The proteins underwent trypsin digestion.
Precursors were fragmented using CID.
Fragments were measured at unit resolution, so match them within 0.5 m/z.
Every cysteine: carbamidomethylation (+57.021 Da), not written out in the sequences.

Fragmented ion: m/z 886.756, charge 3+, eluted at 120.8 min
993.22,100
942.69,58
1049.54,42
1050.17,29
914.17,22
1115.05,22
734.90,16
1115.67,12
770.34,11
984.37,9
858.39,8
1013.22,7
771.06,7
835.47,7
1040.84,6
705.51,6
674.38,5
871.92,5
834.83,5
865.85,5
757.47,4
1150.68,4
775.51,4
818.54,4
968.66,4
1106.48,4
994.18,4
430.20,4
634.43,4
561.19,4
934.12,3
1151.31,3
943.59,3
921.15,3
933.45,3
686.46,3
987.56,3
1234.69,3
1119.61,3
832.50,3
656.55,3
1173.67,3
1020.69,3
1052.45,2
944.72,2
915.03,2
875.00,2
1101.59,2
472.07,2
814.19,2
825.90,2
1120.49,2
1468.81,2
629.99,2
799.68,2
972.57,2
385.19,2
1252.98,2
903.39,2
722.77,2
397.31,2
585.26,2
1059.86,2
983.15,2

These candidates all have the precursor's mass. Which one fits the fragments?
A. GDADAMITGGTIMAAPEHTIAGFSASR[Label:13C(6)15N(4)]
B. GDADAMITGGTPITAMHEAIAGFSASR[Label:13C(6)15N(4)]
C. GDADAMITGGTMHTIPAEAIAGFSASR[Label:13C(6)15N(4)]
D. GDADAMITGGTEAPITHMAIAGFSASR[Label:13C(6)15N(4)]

Answer: D

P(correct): 99%
Peak identities: 561.19 [b6] | 634.43 [y6] | 674.38 [b7] | 686.46 [y13²⁺] | 705.51 [y7] | 734.90 [y14²⁺] | 757.47 [b8-H2O] | 770.34 [y15²⁺] | 775.51 [b8] | 818.54 [y8] | 832.50 [b9] | 914.17 [y18²⁺] | 921.15 [b19²⁺] | 942.69 [y19²⁺] | 972.57 [b11-H2O] | 984.37 [y20-H2O²⁺] | 993.22 [y20²⁺] | 1013.22 [b21²⁺] | 1020.69 [y10] | 1049.54 [y21²⁺] | 1101.59 [b12-H2O] | 1115.05 [b23²⁺ or y22²⁺] | 1119.61 [b12] | 1120.49 [b12 13C] | 1150.68 [y23²⁺] | 1468.81 [y14]